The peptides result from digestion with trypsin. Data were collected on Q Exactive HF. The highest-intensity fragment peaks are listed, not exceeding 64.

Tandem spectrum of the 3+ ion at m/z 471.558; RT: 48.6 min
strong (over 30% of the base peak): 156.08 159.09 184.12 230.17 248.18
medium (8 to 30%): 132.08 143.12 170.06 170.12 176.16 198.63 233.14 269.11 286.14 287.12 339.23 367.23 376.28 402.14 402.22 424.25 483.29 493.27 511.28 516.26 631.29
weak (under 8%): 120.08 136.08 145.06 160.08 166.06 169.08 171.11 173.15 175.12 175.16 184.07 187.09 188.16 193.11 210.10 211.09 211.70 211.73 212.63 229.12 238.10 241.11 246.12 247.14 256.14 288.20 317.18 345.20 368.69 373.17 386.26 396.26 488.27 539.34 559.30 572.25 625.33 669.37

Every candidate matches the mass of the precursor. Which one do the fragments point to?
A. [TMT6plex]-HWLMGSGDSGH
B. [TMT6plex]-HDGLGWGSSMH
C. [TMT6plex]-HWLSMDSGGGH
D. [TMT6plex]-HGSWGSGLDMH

The answer is D. A count of matched b and y ions gives 3 for A, 4 for B, 3 for C and 10 for D.

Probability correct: 99%
Identified fragments: 143.12 internal-GL-28 | 145.06 internal-GS | 156.08 y(1) | 159.09 immonium W | 171.11 internal-GL | 184.12 b(1)^2+ | 212.63 b(2)^2+ | 229.12 internal-LD | 230.17 tag ion | 247.14 b(3)-18^2+ | 256.14 b(3)^2+ | 269.11 y(2)-18 | 286.14 internal-GLD | 287.12 y(2) | 339.23 a(1) | 367.23 b(1) | 368.69 b(5)-18^2+ | 373.17 internal-SGLD | 396.26 a(2) | 402.14 y(3) | 424.25 b(2) | 483.29 a(3) | 493.27 b(3)-18 | 511.28 b(3) | 572.25 y(5)